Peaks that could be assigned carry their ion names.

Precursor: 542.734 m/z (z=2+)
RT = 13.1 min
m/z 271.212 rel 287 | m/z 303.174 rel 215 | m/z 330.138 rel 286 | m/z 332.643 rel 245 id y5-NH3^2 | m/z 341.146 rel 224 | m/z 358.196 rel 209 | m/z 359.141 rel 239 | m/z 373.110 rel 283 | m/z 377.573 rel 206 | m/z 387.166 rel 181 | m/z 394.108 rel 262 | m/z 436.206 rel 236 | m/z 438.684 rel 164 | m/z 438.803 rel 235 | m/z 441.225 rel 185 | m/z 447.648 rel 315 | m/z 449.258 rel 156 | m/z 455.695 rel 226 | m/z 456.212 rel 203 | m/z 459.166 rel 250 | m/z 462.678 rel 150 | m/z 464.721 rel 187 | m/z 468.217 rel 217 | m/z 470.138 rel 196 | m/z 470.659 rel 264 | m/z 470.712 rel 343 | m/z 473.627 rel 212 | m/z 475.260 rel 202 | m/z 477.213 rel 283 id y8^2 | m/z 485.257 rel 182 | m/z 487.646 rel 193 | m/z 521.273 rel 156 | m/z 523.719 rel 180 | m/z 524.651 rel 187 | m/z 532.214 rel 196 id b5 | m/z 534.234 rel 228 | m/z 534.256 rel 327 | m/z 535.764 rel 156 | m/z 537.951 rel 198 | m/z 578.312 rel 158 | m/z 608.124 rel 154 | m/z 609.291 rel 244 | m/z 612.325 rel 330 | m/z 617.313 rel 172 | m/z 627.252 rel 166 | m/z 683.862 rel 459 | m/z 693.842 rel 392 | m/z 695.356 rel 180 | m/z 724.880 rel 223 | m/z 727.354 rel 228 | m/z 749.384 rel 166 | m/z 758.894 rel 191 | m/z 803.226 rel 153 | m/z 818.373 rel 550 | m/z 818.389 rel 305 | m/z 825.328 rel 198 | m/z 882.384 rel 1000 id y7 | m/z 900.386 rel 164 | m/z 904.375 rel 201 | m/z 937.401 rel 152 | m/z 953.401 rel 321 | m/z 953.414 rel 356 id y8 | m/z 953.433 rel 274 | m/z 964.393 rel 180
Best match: MASNQM[Oxidation]QMK (55%); MASNQMQM[Oxidation]K (35%)
Source protein: DZANK-type domain-containing protein (NEF87_000704, A0ABY6HPD2)
Species: Candidatus Lokiarchaeum
Precursor neutral mass: 1083.453 Da

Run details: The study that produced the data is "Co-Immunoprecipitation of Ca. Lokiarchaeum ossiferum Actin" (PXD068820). Sample source (organism): Candidatus Lokiarchaeum ossiferum. Recorded for this sample: material: formaldehyde-crosslinked cell lysate; treatment: anti-Lokiactin antibody pull-down; extract: immunoprecipitation, on-bead digest. The sample was digested using trypsin. Acquisition was done on timsTOF HT.